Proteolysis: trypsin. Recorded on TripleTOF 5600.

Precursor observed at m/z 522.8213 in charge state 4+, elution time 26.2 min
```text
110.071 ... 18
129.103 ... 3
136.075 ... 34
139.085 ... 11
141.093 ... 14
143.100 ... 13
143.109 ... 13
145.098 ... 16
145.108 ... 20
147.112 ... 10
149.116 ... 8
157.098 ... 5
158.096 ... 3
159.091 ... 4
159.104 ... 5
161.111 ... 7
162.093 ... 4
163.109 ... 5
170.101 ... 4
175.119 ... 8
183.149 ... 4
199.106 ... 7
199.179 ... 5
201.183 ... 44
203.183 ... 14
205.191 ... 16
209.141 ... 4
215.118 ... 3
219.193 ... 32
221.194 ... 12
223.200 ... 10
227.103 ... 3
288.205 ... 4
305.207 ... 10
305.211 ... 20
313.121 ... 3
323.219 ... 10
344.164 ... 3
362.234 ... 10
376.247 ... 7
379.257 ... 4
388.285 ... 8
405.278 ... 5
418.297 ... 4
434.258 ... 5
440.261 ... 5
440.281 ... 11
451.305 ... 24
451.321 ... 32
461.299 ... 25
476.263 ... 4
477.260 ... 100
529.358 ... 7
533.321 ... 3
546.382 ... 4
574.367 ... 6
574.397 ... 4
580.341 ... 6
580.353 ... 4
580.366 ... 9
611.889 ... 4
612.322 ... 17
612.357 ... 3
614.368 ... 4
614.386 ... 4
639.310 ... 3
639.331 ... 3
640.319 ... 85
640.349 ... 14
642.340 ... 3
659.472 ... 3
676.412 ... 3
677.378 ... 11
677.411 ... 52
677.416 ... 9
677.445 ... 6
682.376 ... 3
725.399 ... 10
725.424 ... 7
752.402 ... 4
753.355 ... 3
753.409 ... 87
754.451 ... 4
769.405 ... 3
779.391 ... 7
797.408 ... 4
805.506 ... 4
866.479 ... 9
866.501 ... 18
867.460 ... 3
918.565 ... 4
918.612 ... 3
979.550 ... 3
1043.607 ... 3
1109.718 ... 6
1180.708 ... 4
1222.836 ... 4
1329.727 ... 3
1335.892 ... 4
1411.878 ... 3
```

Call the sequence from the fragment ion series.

Neutral precursor mass: 2087.256 Da, from m/z 522.8213 at charge 4+.

From a start of water plus a proton (19.018), the y ions read from the C-terminal end:
y1 451.321: +432.303 = K(+304.21)
y2 580.366: +129.045 = E
y3 677.416: +97.050 = P
y4 1109.718: +432.302 = K(+304.21)
y6 1335.892: +226.174 = maybe L/I + L/I
From the last y ion to the whole peptide (MH+): 752.37 = a gap, left open

Here is the b series, read from the N-terminus and starting from a proton (1.007):
b1 362.234: +361.227 = G with the terminal +304.21
b2 477.260: +115.026 = D
b3 640.319: +163.059 = Y
b4 753.409: +113.090 = L/I
b5 866.501: +113.092 = L/I
b7 1411.878: +545.377 = perhaps K(+304.21) + L/I (order unknown)
Mass difference, last b ion to MH+ minus H2O: 658.37 = a gap, left open

Between the cleavages of b 866.501 and y 1109.718, by the precursor mass: 113.05 = L/I

Peptide matched to the spectrum: (itraq8)-GDYLILK(itraq8)PEK(itraq8), computed mass 2087.276 Da. Caveat: nothing in these steps tells L from I.

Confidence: 0.90
Fragment matches: Y immonium = 136.08, intact tag = 305.21, b1 = 362.23, y1 = 451.32, b2 = 477.26, y2 = 580.37, a3 = 612.32, b3 = 640.32, y3 = 677.42, b4 = 753.41, b5 = 866.50, y4 = 1109.72, y6 = 1335.89, b7 = 1411.88